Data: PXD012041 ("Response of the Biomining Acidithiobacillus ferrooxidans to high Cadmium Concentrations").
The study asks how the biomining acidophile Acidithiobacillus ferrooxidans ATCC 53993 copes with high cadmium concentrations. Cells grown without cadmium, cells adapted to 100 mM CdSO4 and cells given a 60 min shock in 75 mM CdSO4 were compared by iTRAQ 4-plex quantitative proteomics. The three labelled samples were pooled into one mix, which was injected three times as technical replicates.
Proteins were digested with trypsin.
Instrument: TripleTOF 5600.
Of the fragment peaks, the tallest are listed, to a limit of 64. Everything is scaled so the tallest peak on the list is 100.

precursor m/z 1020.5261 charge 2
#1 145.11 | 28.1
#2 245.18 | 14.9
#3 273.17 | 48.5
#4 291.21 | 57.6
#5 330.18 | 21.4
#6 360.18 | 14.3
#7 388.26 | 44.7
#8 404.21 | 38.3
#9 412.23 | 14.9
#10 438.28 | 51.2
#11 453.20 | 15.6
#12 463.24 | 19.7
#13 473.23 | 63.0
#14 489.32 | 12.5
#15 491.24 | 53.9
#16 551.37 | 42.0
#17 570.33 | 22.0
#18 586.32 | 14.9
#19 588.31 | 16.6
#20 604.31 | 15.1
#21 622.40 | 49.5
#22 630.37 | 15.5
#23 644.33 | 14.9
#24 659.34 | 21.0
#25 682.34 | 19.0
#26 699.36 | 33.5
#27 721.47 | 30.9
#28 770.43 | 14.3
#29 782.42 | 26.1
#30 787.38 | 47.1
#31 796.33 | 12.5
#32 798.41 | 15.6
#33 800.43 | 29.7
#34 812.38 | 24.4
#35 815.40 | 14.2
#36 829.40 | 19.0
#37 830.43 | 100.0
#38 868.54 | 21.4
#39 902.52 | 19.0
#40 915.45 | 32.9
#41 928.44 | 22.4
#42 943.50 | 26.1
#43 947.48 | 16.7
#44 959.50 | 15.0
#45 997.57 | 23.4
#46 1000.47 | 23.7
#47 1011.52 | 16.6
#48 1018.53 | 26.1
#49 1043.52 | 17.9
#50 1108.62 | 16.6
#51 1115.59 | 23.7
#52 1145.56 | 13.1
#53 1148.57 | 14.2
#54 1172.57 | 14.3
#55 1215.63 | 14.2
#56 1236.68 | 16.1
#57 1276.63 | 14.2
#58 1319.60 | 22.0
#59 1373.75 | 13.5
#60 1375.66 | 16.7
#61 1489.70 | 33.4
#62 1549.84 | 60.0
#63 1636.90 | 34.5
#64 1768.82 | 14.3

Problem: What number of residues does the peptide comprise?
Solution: Length: 15 residues.

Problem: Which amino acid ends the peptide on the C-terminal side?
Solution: Lysine, K.

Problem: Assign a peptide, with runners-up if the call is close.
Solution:
  [+144.1021]-QMSPAQQQEFVALFK[+144.1021]: 99%

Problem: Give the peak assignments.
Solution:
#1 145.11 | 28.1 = n/a
#2 245.18 | 14.9 = a1+
#3 273.17 | 48.5 = b1+
#4 291.21 | 57.6 = n/a
#5 330.18 | 21.4 = n/a
#6 360.18 | 14.3 = n/a
#7 388.26 | 44.7 = n/a
#8 404.21 | 38.3 = b2+
#9 412.23 | 14.9 = n/a
#10 438.28 | 51.2 = y2+
#11 453.20 | 15.6 = n/a
#12 463.24 | 19.7 = a3+
#13 473.23 | 63.0 = b3-H2O+
#14 489.32 | 12.5 = n/a
#15 491.24 | 53.9 = b3+
#16 551.37 | 42.0 = y3+
#17 570.33 | 22.0 = n/a
#18 586.32 | 14.9 = n/a
#19 588.31 | 16.6 = n/a
#20 604.31 | 15.1 = n/a
#21 622.40 | 49.5 = y4+
#22 630.37 | 15.5 = n/a
#23 644.33 | 14.9 = n/a
#24 659.34 | 21.0 = b5+
#25 682.34 | 19.0 = n/a
#26 699.36 | 33.5 = n/a
#27 721.47 | 30.9 = y5+
#28 770.43 | 14.3 = n/a
#29 782.42 | 26.1 = n/a
#30 787.38 | 47.1 = b6+
#31 796.33 | 12.5 = n/a
#32 798.41 | 15.6 = n/a
#33 800.43 | 29.7 = n/a
#34 812.38 | 24.4 = n/a
#35 815.40 | 14.2 = n/a
#36 829.40 | 19.0 = n/a
#37 830.43 | 100.0 = n/a
#38 868.54 | 21.4 = y6+
#39 902.52 | 19.0 = n/a
#40 915.45 | 32.9 = b7+
#41 928.44 | 22.4 = n/a
#42 943.50 | 26.1 = n/a
#43 947.48 | 16.7 = n/a
#44 959.50 | 15.0 = n/a
#45 997.57 | 23.4 = y7+
#46 1000.47 | 23.7 = n/a
#47 1011.52 | 16.6 = n/a
#48 1018.53 | 26.1 = n/a
#49 1043.52 | 17.9 = b8+
#50 1108.62 | 16.6 = y8-NH3+
#51 1115.59 | 23.7 = n/a
#52 1145.56 | 13.1 = n/a
#53 1148.57 | 14.2 = n/a
#54 1172.57 | 14.3 = b9+
#55 1215.63 | 14.2 = n/a
#56 1236.68 | 16.1 = y9-NH3+
#57 1276.63 | 14.2 = n/a
#58 1319.60 | 22.0 = b10+
#59 1373.75 | 13.5 = n/a
#60 1375.66 | 16.7 = n/a
#61 1489.70 | 33.4 = b12+
#62 1549.84 | 60.0 = y12+
#63 1636.90 | 34.5 = y13+
#64 1768.82 | 14.3 = n/a

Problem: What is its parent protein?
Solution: ABC transporter substrate-binding protein (DN052_07395, A0A2W1K7W3), residues 83 to 97.

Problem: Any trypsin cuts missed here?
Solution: It has none.

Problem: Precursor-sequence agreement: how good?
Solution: With a calculated m/z of 1020.5450, the error comes to -18.5 ppm.

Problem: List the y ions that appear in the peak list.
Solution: y2, y3, y4, y5, y6, y7, y12 and y13.